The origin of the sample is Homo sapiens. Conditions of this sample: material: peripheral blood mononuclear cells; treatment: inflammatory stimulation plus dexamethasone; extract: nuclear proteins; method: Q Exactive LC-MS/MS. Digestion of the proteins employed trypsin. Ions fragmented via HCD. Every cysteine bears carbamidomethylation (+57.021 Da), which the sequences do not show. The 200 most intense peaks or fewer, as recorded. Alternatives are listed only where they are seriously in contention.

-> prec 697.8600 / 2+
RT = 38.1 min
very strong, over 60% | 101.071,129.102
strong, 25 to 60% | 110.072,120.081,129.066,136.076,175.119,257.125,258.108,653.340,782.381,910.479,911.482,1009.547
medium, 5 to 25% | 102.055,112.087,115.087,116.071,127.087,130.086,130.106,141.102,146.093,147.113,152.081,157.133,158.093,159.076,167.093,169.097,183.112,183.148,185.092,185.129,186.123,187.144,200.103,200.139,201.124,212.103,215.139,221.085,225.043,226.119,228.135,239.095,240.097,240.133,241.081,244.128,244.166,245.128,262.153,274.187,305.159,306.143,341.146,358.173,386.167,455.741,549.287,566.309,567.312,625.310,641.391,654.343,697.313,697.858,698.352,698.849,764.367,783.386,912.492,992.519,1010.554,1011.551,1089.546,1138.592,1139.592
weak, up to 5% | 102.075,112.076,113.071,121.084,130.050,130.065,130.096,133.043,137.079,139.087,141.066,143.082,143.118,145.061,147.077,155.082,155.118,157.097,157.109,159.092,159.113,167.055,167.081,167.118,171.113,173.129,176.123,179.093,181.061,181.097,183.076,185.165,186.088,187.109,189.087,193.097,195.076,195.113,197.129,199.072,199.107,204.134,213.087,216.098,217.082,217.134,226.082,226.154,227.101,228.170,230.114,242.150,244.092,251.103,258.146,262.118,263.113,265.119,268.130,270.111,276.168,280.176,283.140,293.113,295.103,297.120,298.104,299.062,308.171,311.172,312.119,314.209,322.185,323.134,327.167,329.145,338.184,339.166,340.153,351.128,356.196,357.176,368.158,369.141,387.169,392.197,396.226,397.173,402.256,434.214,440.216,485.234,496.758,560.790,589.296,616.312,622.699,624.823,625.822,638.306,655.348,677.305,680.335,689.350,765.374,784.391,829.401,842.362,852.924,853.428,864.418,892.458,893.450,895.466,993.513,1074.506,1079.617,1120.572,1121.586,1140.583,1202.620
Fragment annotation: 101.071 (a2) | 910.479 (y7) | 175.119 (y1) | 120.081 (Imm-F) | 653.340 (y5) | 782.381 (y6) | 911.482 (y7 iso1) | 1009.547 (y8) | 258.108 (internal QE) | 129.066 (b2) | 257.125 (b3) | 386.167 (b4) | 783.386 (y6 iso1) | 566.309 (y4) | 1010.554 (y8 iso1) | 654.343 (y5 iso1) | 1138.592 (y9) | 992.519 (y8-NH3) | 697.858 (precursor^2+) | 102.055 (Imm-E) | 1139.592 (y9 iso1) | 158.093 (y1-NH3) | 912.492 (y7 iso2) | 240.097 (b3-NH3) | 240.133 (internal KE-H2O) | 200.103 (internal AQ) | 764.367 (y6-H2O) | 549.287 (y4-NH3) | 305.159 (y2-NH3) | 567.312 (y4 iso1) | 455.741 (y7^2+) | 112.087 (Imm-R-NH3) | 625.310 (y10-NH3^2+) | 1011.551 (y8 iso2) | 185.092 (internal SP) | 358.173 (a4) | 245.128 (internal PF) | 339.166 (internal QEV-H2O) | 765.374 (y6-H2O iso1) | 784.391 (y6 iso2) | 368.158 (b4-H2O) | 199.072 (internal ES-H2O) | 230.114 (internal QE-CO) | 387.169 (b4 iso1) | 893.450 (y7-NH3) | 357.176 (internal QEV) | 624.823 (y10-H2O^2+) | 655.348 (y5 iso2) | 228.170 (internal VK) | 157.097 (internal SP-CO) | 157.109 (y1-H2O) | 329.145 (internal AQE) | 121.084 (Imm-F iso1) | 322.185 (y2) | 369.141 (b4-NH3) | 258.146 (internal KE) | 217.082 (internal ES) | 217.134 (internal PF-CO) | 102.075 (a2 iso1) | 176.123 (y1 iso1) | 560.790 (y9-H2O^2+) | 167.081 (internal SP-H2O) | 485.234 (b5) | 1120.572 (y9-H2O) | 829.401 (b8) | 392.197 (internal PFF) | 189.087 (internal ES-CO) | 689.350 (precursor-NH3^2+)
Potential peptides:
* GAQEVKESPFFR [firm]
Calculated mass: 1393.6990 Da
Backbone bonds with an ion: 9 of 11
Taxon: Homo sapiens
Observed mass: 1393.705 Da